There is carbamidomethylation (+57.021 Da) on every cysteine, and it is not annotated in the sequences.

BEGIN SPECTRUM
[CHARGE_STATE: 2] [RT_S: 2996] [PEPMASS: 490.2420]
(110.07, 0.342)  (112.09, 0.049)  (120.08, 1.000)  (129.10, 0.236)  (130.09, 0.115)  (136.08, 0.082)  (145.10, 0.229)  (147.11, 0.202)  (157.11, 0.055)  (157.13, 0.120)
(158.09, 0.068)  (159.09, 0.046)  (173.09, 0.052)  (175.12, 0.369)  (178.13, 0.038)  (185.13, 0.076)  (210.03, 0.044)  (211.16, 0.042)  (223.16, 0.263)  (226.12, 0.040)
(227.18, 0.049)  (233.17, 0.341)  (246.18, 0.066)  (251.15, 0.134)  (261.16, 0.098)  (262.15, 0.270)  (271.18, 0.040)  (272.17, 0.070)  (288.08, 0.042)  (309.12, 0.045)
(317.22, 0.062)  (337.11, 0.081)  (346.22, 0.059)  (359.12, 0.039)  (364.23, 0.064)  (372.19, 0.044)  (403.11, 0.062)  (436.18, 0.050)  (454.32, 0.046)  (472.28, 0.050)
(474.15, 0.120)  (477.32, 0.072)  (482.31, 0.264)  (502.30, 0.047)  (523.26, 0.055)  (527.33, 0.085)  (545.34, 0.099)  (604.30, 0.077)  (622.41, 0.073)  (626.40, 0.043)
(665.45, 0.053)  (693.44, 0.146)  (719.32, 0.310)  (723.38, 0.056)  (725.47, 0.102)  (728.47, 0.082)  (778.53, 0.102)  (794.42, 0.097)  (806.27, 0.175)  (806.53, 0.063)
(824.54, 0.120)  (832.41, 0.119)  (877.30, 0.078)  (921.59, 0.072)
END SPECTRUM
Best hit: FLDDGDAVK
Est. probability: 99%
Other contenders: n/a
Elemental formula: C43H66N10O16
Calculated monoisotopic mass: 978.4658 Da
Error: +3.7 ppm
Bonds covered: 6 of 8
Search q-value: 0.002
Protein: RWD domain-containing protein (101745778, A0A8R2APD0)
Protein positions: 198-206
Taxon: Bombyx mori
Residues whose order the peaks leave open: D4-D6
Fragment annotation:
120.08 → imm. F
233.17 → a2+
719.32 → y7+
129.10 → y1-H2O+
147.11 → y1+
832.41 → y8+
130.09 → y1-NH3+
261.16 → b2+
604.30 → y6+
246.18 → y2+
317.22 → y3+
403.11 → int. DDGD
288.08 → int. DDG
359.12 → int. DGDA
Probable co-eluting peptide: RVVVPAALR [z=2] - y1+ 175.12, y5+ 527.33, b6+ 622.41, y6+ 626.40, b7+ 693.44, y7+ 725.47, b8+ 806.53, y8+ 824.54

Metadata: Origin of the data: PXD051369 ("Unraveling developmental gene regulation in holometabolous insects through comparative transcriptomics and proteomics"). Biological source: Bombyx mori. Recorded for this sample: material: whole animal; time: pupa, day 3 post-pupation; stage: pupa. Digestion enzyme: trypsin. The instrument was Orbitrap Exploris 480, and the fragmentation method was HCD.